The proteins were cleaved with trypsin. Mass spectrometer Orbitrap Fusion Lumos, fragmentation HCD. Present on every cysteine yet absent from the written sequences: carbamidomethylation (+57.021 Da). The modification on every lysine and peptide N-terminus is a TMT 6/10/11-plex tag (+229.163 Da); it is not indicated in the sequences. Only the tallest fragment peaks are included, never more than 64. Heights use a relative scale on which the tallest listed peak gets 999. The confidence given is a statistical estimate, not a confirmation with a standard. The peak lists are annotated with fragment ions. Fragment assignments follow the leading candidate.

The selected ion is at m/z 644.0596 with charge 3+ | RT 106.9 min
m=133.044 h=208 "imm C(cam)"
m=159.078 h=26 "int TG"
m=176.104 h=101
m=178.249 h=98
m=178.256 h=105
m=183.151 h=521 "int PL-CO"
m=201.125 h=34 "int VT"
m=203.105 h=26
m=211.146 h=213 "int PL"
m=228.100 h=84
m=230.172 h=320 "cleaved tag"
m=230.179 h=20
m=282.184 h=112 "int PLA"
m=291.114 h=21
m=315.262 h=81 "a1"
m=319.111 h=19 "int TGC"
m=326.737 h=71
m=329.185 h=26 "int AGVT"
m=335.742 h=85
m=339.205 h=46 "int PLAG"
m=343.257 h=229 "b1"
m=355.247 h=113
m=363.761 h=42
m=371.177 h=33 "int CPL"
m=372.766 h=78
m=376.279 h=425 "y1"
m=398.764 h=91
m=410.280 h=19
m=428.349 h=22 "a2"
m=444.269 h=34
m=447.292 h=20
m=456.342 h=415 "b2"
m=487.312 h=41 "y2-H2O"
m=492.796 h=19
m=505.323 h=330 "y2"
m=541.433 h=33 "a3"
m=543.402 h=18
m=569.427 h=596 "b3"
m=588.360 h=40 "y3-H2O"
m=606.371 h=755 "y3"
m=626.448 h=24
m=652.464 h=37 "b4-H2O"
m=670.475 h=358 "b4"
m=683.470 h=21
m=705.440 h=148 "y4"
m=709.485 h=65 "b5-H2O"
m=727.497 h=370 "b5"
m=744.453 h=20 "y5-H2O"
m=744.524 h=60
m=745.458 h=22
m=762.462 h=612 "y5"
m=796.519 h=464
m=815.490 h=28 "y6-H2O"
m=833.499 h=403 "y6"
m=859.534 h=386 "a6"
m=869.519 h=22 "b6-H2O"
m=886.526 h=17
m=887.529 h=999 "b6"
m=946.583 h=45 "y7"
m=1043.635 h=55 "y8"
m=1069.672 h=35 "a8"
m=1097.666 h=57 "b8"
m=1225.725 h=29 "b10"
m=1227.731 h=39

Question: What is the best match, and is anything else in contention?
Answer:
  ILITGCPLAGVTEK: 99%

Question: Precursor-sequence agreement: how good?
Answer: Since the calculated m/z is 644.0531, the error works out to +10.1 ppm.